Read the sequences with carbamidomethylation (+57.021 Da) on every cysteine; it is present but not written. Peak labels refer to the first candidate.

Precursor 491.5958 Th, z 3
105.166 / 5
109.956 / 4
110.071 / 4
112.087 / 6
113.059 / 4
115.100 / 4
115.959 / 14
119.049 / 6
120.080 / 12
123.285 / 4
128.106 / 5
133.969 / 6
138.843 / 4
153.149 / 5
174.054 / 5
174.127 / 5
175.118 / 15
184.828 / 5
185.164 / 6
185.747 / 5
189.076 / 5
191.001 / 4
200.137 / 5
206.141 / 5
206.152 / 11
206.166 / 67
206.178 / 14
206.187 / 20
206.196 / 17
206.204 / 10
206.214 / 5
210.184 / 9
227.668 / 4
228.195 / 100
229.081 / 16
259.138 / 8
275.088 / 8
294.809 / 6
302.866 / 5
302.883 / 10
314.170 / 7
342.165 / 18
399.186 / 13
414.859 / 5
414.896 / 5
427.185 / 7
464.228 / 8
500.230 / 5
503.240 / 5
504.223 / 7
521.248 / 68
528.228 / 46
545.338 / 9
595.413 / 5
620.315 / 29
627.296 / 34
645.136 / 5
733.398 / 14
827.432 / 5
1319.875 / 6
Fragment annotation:
521.25 → y5
528.23 → b5
627.30 → b6
620.32 → y6
342.17 → b3
229.08 → b2
175.12 → y1
733.40 → y7
399.19 → b4
464.23 → y4
259.14 → y2-NH3
504.22 → y5-NH3
314.17 → a3
112.09 → Imm-R-NH3
503.24 → y5-H2O
500.23 → a5
Peptide call: [+26.0157]-SDIGEVILVGGMTR
Conf.: probable
Precursor error: -3.3 ppm | Share of listed intensity explained: 39% | Cleavages seen: 10 of 13 | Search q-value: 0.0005 | Protein match: Stress-70 protein, mitochondrial (Hspa9, P38647) | Neutral mass: 1471.766 Da

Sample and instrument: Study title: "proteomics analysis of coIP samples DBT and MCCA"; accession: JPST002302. The biological source of the sample is Mus musculus. Sample conditions: treatment: anti-DBT antibody pull-down. The proteins were cleaved with trypsin. Note that the data were acquired on Q Exactive with HCD fragmentation.